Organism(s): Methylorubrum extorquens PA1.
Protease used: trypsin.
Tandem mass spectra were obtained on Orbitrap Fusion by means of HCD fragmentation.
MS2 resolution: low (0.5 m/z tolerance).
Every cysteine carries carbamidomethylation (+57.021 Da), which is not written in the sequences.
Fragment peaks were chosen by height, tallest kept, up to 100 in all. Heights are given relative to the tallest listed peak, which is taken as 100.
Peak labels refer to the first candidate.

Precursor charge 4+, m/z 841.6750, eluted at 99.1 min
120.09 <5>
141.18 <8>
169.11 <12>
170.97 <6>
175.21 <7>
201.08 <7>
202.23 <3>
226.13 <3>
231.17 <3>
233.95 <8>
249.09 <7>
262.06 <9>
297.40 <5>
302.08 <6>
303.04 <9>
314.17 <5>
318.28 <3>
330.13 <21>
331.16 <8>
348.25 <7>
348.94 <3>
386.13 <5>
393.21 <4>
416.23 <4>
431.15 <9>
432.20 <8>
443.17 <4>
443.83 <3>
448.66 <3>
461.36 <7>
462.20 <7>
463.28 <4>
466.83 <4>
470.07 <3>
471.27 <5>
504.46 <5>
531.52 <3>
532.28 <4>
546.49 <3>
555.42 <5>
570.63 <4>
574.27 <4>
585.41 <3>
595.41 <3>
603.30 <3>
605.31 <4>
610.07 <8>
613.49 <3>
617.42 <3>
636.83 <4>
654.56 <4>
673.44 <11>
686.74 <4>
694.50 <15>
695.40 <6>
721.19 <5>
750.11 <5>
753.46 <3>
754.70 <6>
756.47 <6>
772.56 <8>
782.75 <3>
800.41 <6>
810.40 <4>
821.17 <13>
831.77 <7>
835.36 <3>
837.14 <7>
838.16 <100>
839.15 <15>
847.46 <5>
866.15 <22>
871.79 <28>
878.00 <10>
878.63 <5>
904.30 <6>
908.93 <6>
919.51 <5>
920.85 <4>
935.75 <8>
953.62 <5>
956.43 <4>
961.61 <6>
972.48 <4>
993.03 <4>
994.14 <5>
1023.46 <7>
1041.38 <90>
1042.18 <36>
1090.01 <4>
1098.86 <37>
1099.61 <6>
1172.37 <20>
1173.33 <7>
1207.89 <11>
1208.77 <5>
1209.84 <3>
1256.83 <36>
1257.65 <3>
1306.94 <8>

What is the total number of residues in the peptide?
The peptide is 30 residues long.

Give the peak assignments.
* 175.21 = y_1
* 303.04 = y_2
* 673.44 = y_6
* 772.56 = y_7
* 821.17 = y_15^2+
* 1041.38 = y_19^2+
* 694.50 = y_19^3+
* 1098.86 = y_20^2+
* 1172.37 = y_21^2+
* 1207.89 = y_22^2+
* 838.16 = y_23^3+
* 871.79 = y_24^3+
* 249.09 = b_2
* 348.25 = b_3
* 461.36 = b_4
* 330.13 = b_3-H2O

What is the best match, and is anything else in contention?
FTVLMCTPAFDPDDLEGARVDQIVAAVEKR (99%)

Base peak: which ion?
The ion y_23^3+ accounts for m/z 838.16: the last 23 residues (PAFDPDDLEGARVDQIVAAVEKR), charge 3+.

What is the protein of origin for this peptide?
Ornithine decarboxylase (TK0001_5196, A0A2N9AWR7), residues 7 to 36 (shared; other genes: 1).